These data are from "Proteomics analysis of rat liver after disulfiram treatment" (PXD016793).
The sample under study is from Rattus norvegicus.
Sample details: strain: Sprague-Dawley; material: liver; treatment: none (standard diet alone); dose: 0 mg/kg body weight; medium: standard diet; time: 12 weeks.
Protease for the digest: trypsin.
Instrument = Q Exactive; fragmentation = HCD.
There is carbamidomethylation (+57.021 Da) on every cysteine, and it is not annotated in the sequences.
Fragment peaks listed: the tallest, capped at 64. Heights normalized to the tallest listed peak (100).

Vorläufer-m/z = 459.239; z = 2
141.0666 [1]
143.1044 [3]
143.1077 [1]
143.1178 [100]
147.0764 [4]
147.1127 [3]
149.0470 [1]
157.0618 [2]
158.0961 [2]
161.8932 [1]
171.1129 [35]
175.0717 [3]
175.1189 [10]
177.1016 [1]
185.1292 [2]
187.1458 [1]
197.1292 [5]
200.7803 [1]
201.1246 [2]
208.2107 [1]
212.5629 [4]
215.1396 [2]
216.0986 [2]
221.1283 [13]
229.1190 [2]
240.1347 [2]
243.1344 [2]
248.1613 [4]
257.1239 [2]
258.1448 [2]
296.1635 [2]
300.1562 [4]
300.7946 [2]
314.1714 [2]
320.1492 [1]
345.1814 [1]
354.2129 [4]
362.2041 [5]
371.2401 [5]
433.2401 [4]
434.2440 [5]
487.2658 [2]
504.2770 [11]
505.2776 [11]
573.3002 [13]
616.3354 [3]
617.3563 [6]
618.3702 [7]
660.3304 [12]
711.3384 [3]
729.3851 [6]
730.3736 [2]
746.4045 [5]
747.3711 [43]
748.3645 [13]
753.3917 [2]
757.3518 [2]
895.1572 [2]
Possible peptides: {"GLSSDSPVR": 0.98}
Modified residues: none
Elemental formula: C37H64N12O15
Monoisotopic mass: 916.4614 Da
Share of listed intensity explained: 54%
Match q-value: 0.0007
Protein: CDGSH iron-sulfur domain-containing protein 1 (Cisd1, B0K020)
Protein's organism: Rattus norvegicus
Fragment annotation:
mz,ion
143.1178,a2
147.0764,int. SS-28
157.0618,int. SS-18
171.1129,b2
175.0717,int. SS
175.1189,y1
197.1292,int. PV
201.1246,int. LS
221.1283,y4-17^2+
240.1347,b3-18
258.1448,b3
354.2129,y3-17
371.2401,y3
573.3002,y5
660.3304,y6
Looks chimeric with: AVELAANTK (2+), giving y1 147.1127, y2 248.1613, b3 300.1562, y3 362.2041, y4 433.2401, y5 504.2770, y7 746.4045